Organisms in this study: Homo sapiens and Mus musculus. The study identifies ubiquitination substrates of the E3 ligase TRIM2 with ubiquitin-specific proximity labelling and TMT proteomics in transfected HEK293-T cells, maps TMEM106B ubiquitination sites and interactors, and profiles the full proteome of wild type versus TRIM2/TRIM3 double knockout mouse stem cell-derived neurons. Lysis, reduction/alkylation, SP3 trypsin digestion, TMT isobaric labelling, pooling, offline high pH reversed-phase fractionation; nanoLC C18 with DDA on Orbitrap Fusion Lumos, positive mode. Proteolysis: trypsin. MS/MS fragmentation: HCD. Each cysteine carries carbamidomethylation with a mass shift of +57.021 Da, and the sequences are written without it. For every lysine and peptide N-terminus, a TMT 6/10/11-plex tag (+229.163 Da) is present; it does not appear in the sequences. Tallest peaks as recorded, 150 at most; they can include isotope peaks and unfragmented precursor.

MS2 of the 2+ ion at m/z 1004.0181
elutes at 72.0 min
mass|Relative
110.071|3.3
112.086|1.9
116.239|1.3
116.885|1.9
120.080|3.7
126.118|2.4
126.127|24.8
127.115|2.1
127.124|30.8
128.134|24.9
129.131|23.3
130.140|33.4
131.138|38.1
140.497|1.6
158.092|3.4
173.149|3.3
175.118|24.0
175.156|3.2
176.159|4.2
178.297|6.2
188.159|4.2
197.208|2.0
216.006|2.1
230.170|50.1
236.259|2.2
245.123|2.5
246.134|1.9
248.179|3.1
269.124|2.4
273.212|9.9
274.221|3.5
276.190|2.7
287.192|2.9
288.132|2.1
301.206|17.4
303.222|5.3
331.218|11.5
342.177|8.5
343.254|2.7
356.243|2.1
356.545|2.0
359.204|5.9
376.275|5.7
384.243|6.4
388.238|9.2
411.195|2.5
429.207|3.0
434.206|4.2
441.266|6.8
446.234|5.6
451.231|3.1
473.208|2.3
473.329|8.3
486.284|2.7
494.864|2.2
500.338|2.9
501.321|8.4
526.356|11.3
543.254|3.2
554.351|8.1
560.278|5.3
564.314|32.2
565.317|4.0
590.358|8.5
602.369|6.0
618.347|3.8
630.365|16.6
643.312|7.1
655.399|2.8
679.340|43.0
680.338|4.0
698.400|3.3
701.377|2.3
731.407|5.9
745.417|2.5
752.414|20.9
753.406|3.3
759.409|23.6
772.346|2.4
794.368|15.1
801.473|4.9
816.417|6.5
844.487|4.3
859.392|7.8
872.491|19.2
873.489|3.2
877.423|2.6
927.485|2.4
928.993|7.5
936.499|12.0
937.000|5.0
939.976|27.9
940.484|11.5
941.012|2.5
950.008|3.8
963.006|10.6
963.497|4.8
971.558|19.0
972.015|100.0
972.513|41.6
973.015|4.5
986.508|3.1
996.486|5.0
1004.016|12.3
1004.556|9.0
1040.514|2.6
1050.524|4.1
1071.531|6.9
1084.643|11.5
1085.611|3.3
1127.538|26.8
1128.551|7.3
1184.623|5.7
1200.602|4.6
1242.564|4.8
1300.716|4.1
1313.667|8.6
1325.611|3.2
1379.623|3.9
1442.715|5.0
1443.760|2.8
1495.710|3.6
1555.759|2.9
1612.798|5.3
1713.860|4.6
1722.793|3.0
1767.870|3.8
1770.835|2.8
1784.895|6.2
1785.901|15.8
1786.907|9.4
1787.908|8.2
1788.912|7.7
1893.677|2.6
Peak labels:
175.12 → y1+ +R
359.20 → y3+ +PS
446.23 → y4+ +S
560.28 → y5+ +N
331.22 → b1+ +T
388.24 → b2+ +G
501.32 → b3+ +L
630.37 → b4+ +E
759.41 → b5+ +E
872.49 → b6+ +L
971.56 → b7+ +V
1084.64 → b8+ +L
1300.72 → b10+ +SE
158.09 → y1-NH3+
245.12 → y2-NH3+
342.18 → y3-NH3+
429.21 → y4-NH3+
543.25 → y5-NH3+
643.31 → y6-CH4SO+
859.39 → y8-CH4SO+
1184.62 → y11-CH4SO+
1313.67 → y12-CH4SO+
1442.72 → y13-CH4SO+
303.22 → a1+
473.33 → a3+
602.37 → a4+
731.41 → a5+
972.02 → p-CH4SO++
1004.02 → p++
112.09 → R-NH3 immonium
230.17 → whole tag
126.12 → reporter
126.13 → reporter
127.12 → reporter
128.13 → reporter
129.13 → reporter
130.14 → reporter
131.14 → reporter
873.49 → b6+ iso1
972.51 → p-CH4SO++ iso1
973.02 → p-CH4SO++ iso2
ID: TGLEELVLSEM(ox)NSPSR
Estimated probability: 99%
Mods: oxidation on M11
Elemental formula: C81[13C]4H144N21[15N]O31S
Theoretical neutral mass: 2006.0193 Da
Error: +1.2 ppm
Explained intensity: 53%
Backbone bonds with an ion: 13 of 15
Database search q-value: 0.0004
From protein: GRIP1-associated protein 1 (Gripap1, Q8VD04)
Location: 608-623
Protein's organism: Mus musculus
Observed mass: 2006.022 Da